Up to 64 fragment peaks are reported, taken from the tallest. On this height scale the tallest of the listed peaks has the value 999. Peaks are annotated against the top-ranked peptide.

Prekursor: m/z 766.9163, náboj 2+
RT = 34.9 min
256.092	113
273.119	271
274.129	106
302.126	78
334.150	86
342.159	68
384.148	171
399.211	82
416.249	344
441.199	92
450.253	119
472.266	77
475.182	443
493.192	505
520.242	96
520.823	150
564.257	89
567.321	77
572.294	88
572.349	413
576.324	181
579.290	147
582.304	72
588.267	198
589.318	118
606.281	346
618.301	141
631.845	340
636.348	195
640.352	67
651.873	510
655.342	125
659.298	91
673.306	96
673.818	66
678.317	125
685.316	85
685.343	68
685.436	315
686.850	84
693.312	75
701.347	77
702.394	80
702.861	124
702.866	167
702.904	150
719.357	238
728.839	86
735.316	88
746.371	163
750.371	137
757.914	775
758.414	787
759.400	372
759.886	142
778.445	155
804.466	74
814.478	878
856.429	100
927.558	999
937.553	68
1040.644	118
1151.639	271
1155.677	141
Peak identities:
  416.249 y4
  475.182 b4-H2O
  493.192 b4
  520.823 y9++
  572.349 y5
  588.267 b5-H2O
  606.281 b5
  651.873 y11++
  685.343 b12-NH3++
  685.436 y6
  701.347 b6-H2O
  702.394 y12++
  719.357 b6
  757.914 prec-H2O++
  758.414 prec-NH3++
  814.478 y7
  927.558 y8
  1040.644 y9
  1155.677 y10
Rank 1: ETFDIIELRPATK [0.99]
PTMs: none
Chemical formula: C69H113N17O22
Theoretical neutral mass: 1531.8246 Da
Mass error: -4.3 ppm
Explained intensity: 56%
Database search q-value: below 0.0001
Order taken from the database: P10-K13

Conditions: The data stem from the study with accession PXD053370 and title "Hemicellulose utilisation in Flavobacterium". The sample under study is from Flavobacterium sp. F52. The proteins had been digested by trypsin. Source instrument: Orbitrap Fusion.